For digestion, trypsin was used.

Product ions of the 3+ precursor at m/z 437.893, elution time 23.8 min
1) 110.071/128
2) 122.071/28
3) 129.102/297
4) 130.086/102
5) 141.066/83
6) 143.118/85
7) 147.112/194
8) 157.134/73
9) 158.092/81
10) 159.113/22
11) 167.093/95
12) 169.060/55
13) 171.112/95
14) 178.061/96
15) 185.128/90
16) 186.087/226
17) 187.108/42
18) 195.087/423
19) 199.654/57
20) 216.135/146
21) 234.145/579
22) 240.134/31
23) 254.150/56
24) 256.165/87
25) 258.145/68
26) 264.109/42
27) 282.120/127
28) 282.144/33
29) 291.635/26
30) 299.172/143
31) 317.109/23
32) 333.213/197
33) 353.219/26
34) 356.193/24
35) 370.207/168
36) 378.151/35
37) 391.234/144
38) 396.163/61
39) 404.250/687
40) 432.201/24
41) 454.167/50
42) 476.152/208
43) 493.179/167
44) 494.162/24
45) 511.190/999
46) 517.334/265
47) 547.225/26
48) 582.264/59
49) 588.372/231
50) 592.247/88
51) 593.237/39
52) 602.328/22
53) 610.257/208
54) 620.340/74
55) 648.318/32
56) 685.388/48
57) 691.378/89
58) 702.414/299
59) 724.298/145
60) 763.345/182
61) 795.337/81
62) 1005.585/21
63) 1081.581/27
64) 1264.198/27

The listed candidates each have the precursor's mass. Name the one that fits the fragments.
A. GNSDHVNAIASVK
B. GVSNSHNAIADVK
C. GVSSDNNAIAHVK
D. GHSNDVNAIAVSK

Candidate D.

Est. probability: 0.99
Fragment annotation: 110.071 (immonium H), 129.102 (y1-H2O), 130.086 (y1-NH3), 143.118 (internal-AV-CO), 147.112 (y1), 157.134 (internal-AI-CO), 158.092 (internal-NA-CO), 159.113 (internal-VS-CO), 167.093 (a2), 171.112 (internal-AV), 185.128 (internal-AI), 186.087 (internal-NA), 187.108 (internal-VS), 195.087 (b2), 216.135 (y2-H2O), 234.145 (y2), 240.134 (internal-AVS-H2O), 256.165 (internal-AIA), 258.145 (internal-AVS), 264.109 (b3-H2O), 282.120 (b3), 299.172 (internal-NAI), 317.109 (internal-SND), 333.213 (y3), 370.207 (internal-NAIA), 378.151 (b4-H2O), 396.163 (b4), 404.250 (y4), 454.167 (internal-HSND), 493.179 (b5-H2O), 494.162 (b5-NH3), 511.190 (b5), 517.334 (y5), 582.264 (a6), 588.372 (y6), 592.247 (b6-H2O), 593.237 (b6-NH3), 610.257 (b6), 685.388 (y7-NH3), 702.414 (y7), 724.298 (b7), 795.337 (b8)